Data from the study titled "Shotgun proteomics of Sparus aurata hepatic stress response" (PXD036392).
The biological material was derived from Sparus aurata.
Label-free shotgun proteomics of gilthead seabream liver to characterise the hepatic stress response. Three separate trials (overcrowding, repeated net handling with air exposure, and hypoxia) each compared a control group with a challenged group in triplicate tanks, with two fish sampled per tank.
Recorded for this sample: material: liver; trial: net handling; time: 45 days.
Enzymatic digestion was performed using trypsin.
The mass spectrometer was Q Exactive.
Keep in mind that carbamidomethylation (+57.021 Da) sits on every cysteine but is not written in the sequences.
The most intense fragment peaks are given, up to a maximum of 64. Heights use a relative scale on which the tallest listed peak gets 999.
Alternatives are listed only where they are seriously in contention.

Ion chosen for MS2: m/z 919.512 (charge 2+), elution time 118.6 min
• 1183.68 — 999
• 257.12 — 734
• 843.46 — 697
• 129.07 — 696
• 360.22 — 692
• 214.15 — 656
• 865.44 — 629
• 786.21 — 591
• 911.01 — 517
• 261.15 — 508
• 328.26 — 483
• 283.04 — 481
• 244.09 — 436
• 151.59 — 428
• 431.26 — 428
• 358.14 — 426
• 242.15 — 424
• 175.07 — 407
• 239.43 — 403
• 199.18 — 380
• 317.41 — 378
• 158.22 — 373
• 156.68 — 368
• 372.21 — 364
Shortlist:
#1 QIGADGLNLLINNAAVNK: 90%
PTMs: none; Molecular formula: C79H136N24O26; Bonds covered: 6 of 17; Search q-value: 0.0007; Residues the ladder does not order: Q1-I2, G3-L7, N8-L10, I11-A14, N17-K18
Assignments: 1183.68 -> y11, 257.12 -> int. NAA, 843.46 -> y8, 129.07 -> int. GA, 360.22 -> y3, 214.15 -> a2, 865.44 -> b9-NH3, 261.15 -> y2, 244.09 -> int. GAD, 431.26 -> y4, 242.15 -> b2